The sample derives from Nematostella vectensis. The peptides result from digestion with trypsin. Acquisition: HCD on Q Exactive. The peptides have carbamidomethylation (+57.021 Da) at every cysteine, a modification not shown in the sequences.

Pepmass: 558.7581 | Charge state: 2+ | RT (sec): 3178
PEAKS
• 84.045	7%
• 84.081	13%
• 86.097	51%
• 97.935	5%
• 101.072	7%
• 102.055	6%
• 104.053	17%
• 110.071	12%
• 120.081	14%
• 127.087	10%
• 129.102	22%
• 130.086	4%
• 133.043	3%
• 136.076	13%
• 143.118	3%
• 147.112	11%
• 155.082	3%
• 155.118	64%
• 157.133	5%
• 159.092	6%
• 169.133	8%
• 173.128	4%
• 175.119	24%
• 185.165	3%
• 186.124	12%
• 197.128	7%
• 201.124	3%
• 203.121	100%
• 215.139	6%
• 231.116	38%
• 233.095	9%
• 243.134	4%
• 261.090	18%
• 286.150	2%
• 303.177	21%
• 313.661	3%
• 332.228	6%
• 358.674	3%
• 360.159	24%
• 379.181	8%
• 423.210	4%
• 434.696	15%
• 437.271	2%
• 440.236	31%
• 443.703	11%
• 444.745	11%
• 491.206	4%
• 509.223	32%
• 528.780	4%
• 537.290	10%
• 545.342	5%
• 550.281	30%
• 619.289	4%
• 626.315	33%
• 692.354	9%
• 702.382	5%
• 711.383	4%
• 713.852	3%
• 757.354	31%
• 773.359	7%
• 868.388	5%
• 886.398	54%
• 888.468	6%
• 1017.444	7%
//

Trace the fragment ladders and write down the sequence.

The precursor, m/z 558.7581 with charge state 2+, has neutral mass 1115.502 Da.

y ions: C-terminus first, starting mass water plus a proton (19.018):
y1 175.119: +156.101 = R
y2 303.177: +128.058 = Q
y3 440.236: +137.059 = H
y4 626.315: +186.079 = W
y5 757.354: +131.039 = M
y6 886.398: +129.044 = E
y7 1017.444: +131.046 = M
From the final y ion to the whole peptide (MH+): 99.06 = V

Beginning at a proton (1.007), read the b ions from the N-terminus:
b2 231.116: +230.109 = a gap that could be E + T, or M + V
b3 360.159: +129.043 = E

Match = VMEMWHQR, mass (calc.) = 1115.500 Da.

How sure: very strong
Ions assigned: 175.119 (y1), 303.177 (y2), 440.236 (y3), 626.315 (y4), 313.661 (y4²⁺), 757.354 (y5), 379.181 (y5²⁺), 886.398 (y6), 443.703 (y6²⁺), 1017.444 (y7), 509.223 (y7²⁺), 231.116 (b2), 360.159 (b3), 286.150 (y2-NH3), 423.210 (y3-NH3), 868.388 (y6-H2O), 434.696 (y6-H2O²⁺), 203.121 (a2), 233.095 (internal ME-CO), 261.090 (internal ME), 84.045 (imm(E-H2O)), 101.072 (imm(Q)), 102.055 (imm(E)), 104.053 (imm(M)), 110.071 (imm(H)), 159.092 (imm(W))